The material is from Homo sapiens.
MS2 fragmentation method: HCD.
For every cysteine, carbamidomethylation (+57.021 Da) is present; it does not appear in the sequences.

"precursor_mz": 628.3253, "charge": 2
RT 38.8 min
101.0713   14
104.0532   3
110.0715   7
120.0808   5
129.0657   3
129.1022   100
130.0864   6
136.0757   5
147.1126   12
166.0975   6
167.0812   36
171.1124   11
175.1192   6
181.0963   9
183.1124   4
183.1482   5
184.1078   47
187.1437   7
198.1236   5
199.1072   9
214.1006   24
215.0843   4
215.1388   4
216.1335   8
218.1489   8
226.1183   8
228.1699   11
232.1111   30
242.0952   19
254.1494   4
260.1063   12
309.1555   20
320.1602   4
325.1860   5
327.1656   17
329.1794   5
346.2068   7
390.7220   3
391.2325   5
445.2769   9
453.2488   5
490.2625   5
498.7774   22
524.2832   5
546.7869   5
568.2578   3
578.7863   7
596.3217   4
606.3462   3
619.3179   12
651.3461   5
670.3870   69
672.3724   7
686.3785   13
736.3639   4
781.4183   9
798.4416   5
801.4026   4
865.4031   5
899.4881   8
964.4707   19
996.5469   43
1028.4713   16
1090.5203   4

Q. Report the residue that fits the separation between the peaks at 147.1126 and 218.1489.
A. The spacing comes out at 71.0363. That corresponds to alanine (A), residue mass 71.0371.

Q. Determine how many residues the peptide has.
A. 11 residues in total.

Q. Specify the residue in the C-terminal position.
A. Lysine, written K.

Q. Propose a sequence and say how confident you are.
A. QMPTQPQVQAK
Estimated confidence: secure

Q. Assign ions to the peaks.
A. 129.1022 is y1-H2O, 670.3870 is y6, 996.5469 is y9, 232.1111 is a2, 498.7774 is y9^2, 309.1555 is internal PTQ-H2O, 242.0952 is b2-H2O, 327.1656 is internal PTQ, 101.0713 is a1, 260.1063 is b2, 619.3179 is p-H2O^2, 147.1126 is y1, 781.4183 is y7-NH3, 445.2769 is y4, 218.1489 is y2, 899.4881 is y8, 346.2068 is y3, 130.0864 is y1-NH3, 329.1794 is y3-NH3, 325.1860 is internal PQV, 524.2832 is internal PQVQA, 798.4416 is y7, 651.3461 is internal PTQPQV, 490.2625 is y9-NH3^2, 568.2578 is b5-H2O, 104.0532 is immonium M

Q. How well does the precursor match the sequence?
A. Calculated m/z: 628.3268; error: -2.4 ppm.

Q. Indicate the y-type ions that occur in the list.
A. y1, y2, y3, y4, y6, y7, y8 and y9.